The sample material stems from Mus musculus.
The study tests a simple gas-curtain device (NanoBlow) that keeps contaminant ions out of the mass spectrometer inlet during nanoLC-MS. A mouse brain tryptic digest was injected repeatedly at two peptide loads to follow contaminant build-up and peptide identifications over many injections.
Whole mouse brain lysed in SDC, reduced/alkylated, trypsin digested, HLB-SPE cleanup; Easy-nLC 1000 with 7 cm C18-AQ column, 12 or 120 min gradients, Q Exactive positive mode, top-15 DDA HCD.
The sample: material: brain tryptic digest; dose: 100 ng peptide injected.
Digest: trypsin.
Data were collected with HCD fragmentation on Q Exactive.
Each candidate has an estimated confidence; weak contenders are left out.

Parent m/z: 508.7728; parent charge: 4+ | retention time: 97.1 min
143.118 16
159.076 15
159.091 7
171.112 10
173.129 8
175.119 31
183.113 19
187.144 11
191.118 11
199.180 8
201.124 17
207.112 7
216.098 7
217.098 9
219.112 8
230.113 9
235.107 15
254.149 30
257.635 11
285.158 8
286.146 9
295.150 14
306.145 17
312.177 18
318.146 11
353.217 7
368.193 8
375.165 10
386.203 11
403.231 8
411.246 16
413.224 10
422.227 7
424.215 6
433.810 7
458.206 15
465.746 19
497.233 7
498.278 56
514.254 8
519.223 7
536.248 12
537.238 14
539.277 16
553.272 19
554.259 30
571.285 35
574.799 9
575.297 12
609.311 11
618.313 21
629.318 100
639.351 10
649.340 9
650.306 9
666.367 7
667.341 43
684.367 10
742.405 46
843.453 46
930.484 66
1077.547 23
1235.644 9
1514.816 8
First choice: LGNTQGIISAFSTIMSVHR, probability 99%
Mods: none
Molecular formula: C88H146N26O27S
Mass error: +2.4 ppm
Share of listed intensity explained: 81%
Bonds covered: 17 of 18
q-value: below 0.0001
Source protein: ATP synthase peripheral stalk subunit OSCP, mitochondrial (Atp5po, Q9DB20)
Protein positions: 118-136
Organism: Mus musculus
Measured neutral mass: 2031.062 Da
Order taken from the database: L1-G2
Assignments: 143.118 = a2, 159.076 = internal-SA, 171.112 = b2, 173.129 = internal-IS-CO, 175.119 = y1, 183.113 = internal-IS-H2O, 191.118 = internal-AF-CO, 201.124 = internal-IS, 207.112 = internal-FS-CO, 216.098 = internal-NT, 217.098 = internal-FS-H2O, 219.112 = internal-AF, 230.113 = internal-TQ, 235.107 = internal-FS, 285.158 = b3, 295.150 = y2-NH3, 306.145 = internal-SAF, 312.177 = y2, 318.146 = internal-MSV, 368.193 = b4-H2O, 386.203 = b4, 411.246 = y3, 413.224 = y7-H2O(2+), 422.227 = y7(2+), 465.746 = y8(2+), 497.233 = b5-NH3, 498.278 = y4, 514.254 = b5, 539.277 = y9(2+), 553.272 = b6-H2O, 554.259 = b6-NH3, 571.285 = b6, 574.799 = y10(2+), 575.297 = y10(2+) isotope, 609.311 = y11-H2O(2+), 618.313 = y11(2+), 629.318 = y5, 666.367 = b7-H2O, 667.341 = b7-NH3, 684.367 = b7, 742.405 = y6, 843.453 = y7, 930.484 = y8, 1077.547 = y9